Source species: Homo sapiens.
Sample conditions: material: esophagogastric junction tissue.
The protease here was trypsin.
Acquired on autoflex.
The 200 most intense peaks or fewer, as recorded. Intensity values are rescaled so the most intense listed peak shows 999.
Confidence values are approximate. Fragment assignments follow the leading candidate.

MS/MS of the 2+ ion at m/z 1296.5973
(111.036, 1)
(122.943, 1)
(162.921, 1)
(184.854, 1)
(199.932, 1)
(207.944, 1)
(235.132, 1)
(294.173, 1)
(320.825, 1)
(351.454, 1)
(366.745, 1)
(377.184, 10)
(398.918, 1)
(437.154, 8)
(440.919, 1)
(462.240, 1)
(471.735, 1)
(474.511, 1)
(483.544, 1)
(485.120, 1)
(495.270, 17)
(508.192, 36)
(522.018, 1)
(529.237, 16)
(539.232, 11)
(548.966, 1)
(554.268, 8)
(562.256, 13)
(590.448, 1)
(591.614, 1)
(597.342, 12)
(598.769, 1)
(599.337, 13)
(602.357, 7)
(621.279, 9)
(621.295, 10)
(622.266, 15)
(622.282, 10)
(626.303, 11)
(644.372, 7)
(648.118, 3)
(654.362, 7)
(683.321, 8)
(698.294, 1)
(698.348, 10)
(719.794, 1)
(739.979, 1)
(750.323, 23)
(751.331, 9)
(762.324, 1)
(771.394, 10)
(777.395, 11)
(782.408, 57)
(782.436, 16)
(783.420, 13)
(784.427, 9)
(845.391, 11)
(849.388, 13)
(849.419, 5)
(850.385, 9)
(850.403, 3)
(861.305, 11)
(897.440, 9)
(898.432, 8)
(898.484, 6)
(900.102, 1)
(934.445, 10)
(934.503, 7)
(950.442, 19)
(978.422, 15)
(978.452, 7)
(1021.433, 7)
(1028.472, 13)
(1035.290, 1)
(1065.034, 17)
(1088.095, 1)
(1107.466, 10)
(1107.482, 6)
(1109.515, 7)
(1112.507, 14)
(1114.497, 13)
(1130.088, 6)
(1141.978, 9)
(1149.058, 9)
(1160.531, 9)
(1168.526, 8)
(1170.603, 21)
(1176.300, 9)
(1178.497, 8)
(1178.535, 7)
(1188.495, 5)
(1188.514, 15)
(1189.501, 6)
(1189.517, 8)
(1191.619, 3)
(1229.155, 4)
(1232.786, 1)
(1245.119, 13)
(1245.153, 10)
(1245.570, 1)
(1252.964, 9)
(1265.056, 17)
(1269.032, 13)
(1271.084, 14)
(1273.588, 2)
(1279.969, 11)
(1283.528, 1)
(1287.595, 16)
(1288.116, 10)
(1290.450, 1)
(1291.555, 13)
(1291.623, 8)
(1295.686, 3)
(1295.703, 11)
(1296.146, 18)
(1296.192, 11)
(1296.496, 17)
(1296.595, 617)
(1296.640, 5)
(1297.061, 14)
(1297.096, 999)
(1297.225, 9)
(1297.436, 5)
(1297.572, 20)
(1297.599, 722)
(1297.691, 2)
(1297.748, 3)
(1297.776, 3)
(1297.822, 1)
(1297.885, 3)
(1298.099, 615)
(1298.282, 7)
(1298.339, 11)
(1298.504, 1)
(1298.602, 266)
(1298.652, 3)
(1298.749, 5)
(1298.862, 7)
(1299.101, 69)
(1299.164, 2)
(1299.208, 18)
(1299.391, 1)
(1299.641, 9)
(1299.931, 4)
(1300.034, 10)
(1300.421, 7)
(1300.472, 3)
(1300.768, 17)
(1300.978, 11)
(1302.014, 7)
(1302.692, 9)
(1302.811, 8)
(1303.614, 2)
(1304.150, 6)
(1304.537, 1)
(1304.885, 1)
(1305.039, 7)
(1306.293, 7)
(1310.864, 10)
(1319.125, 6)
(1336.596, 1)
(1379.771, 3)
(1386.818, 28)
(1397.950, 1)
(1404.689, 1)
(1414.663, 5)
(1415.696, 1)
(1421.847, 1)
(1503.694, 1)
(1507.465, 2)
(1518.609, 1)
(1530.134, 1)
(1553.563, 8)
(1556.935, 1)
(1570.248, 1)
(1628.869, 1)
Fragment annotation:
b4: 437.154
b5: 508.192
y5: 597.342
b6: 621.279
y6: 654.362
b7: 750.323
b7 iso1: 751.331
y8: 782.408
b8: 849.388
b8 iso1: 850.385
y9: 897.440
a9: 950.442
b9: 978.422
y10: 1028.472
b10: 1107.482
b11: 1178.497
y11: 1188.514
y11 iso1: 1189.517
b12-H2O: 1273.588
p-H2O++: 1287.595
b12: 1291.623
p++: 1296.595
p++ iso1: 1297.096
b13: 1404.689
y13: 1414.663
Peptide: C[+39.9949]VGHALEVEEALLC[+57.0215]MDGAGPPDLR - 0.70
Measured neutral mass: 2591.180 Da